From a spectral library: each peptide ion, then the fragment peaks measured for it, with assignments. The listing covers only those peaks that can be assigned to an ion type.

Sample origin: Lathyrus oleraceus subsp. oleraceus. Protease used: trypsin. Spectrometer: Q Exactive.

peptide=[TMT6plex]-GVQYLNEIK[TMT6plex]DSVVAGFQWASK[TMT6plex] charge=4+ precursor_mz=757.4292
120.081[58] (immonium F)
136.076[15] (immonium Y)
159.092[53] (immonium W)
177.102[13] (internal-GF-CO)
205.097[5] (internal-GF)
228.134[6] (internal-VQ)
230.170[50] (intact tag)
276.134[10] (internal-FQ)
287.191[9] (b1)
358.265[10] (a2)
376.275[38] (y1)
386.260[18] (b2)
463.308[100] (y2)
473.293[5] (internal-K[TMT6plex]D)
486.324[5] (a3)
514.319[48] (b3)
516.334[6] (y3-H2O)
534.345[87] (y3)
649.387[12] (a4)
677.382[56] (b4)
703.402[6] (y4-NH3)
720.424[50] (y4)
790.465[27] (b5)
830.471[7] (y5-H2O)
831.454[12] (y5-NH3)
848.481[5] (y5)
904.510[8] (b6)
1033.551[31] (b7)
1146.637[8] (b8)
1475.894[4] (a9)
1503.892[22] (b9)
1618.919[79] (b10)
1677.954[22] (a11)
1687.939[28] (b11-H2O)
1705.952[82] (b11)
1777.025[57] (a12)
1787.009[15] (b12-H2O)
1805.021[77] (b12)
1876.091[10] (a13)
1886.071[6] (b13-H2O)
1904.089[48] (b13)
1975.126[32] (b14)
2032.148[38] (b15)
2151.224[12] (a16)
2179.224[7] (b16)
2307.275[6] (b17)
Confidence in the match: 99%

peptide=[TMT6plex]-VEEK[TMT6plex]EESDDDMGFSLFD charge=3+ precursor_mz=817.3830
120.081[57] (immonium F)
173.129[3] (internal-SL-CO)
201.123[2] (internal-SL)
230.170[12] (intact tag)
274.119[4] (internal-GFS-H2O)
281.113[9] (y2)
292.129[1] (internal-GFS)
301.244[3] (a1)
329.239[3] (b1)
458.281[3] (b2)
587.323[2] (b3)
916.588[1] (a4)
944.582[4] (b4)
1045.629[2] (a5)
1073.624[8] (b5)
1174.672[4] (a6)
1202.666[11] (b6)
1261.705[1] (a7)
1289.699[3] (b7)
1386.714[2] (b8-H2O)
1404.725[20] (b8)
1501.744[2] (b9-H2O)
1519.753[23] (b9)
1616.770[8] (b10-H2O)
1634.781[100] (b10)
1737.826[3] (a11)
1765.822[12] (b11)
1794.848[1] (a12)
1804.833[5] (b12-H2O)
1822.842[33] (b12)
1941.920[7] (a13)
1969.910[4] (b13)
2038.933[8] (b14-H2O)
Confidence in the match: 99%

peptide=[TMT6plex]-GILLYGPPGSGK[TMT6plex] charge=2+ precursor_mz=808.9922
136.076[3] (immonium Y)
155.081[5] (internal-GP)
230.170[53] (intact tag)
252.134[2] (internal-GPP)
259.196[5] (a1)
287.191[41] (b1)
372.280[39] (a2)
376.275[10] (y1)
386.232[3] (y6++)
400.275[62] (b2)
433.297[12] (y2)
485.364[15] (a3)
513.359[100] (b3)
520.329[10] (y3)
577.351[9] (y4)
598.450[9] (a4)
626.443[56] (b4)
674.405[33] (y5)
761.514[8] (a5)
771.456[40] (y6)
789.507[18] (b5)
828.478[44] (y7)
846.529[18] (b6)
991.542[19] (y8)
1217.706[4] (y10)
1616.980[16] (precursor)
Confidence in the match: 99%

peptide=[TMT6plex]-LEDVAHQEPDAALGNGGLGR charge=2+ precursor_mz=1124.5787
110.071[11] (immonium H)
158.093[6] (y1-NH3)
175.119[13] (y1)
213.087[3] (internal-PD)
228.134[3] (internal-GGL)
230.170[40] (intact tag)
266.125[4] (internal-HQ)
284.125[6] (internal-PDA)
315.259[9] (a1)
343.254[10] (b1)
355.161[4] (internal-QEP)
472.296[21] (b2)
587.323[100] (b3)
630.332[8] (y7)
658.394[5] (a4)
686.391[33] (b4)
757.430[26] (b5)
866.493[6] (a6)
885.489[56] (y10)
894.486[10] (b6)
1022.548[7] (b7)
1097.571[28] (y12)
1491.723[7] (y15)
Confidence in the match: 99%

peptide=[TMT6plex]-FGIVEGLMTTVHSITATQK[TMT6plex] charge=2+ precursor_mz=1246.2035
110.072[17] (immonium H)
207.088[3] (internal-HS-H2O)
225.098[8] (internal-HS)
230.170[100] (intact tag)
237.134[3] (internal-VH)
349.243[19] (a1)
376.275[29] (y1)
377.239[26] (b1)
406.265[5] (a2)
434.260[65] (b2)
439.231[3] (internal-TTVH)
487.307[5] (y2-NH3)
504.335[19] (y2)
519.349[42] (a3)
547.344[66] (b3)
605.382[25] (y3)
618.418[10] (a4)
646.413[42] (b4)
676.419[18] (y4)
747.461[10] (a5)
775.456[35] (b5)
777.466[26] (y5)
832.476[46] (b6)
890.552[14] (y6)
917.566[16] (a7)
945.561[33] (b7)
959.570[2] (y7-H2O)
977.584[24] (y7)
1076.600[28] (b8)
1096.632[3] (y8-H2O)
1114.641[23] (y8)
1159.635[3] (b9-H2O)
1177.647[11] (b9)
1213.715[6] (y9)
1260.690[19] (b10-H2O)
1278.695[9] (b10)
1359.753[11] (b11-H2O)
1377.762[7] (b11)
1415.809[3] (y11)
1514.814[3] (b12)
1546.838[4] (y12)
1583.843[5] (b13-H2O)
1716.960[2] (y14)
Confidence in the match: 99%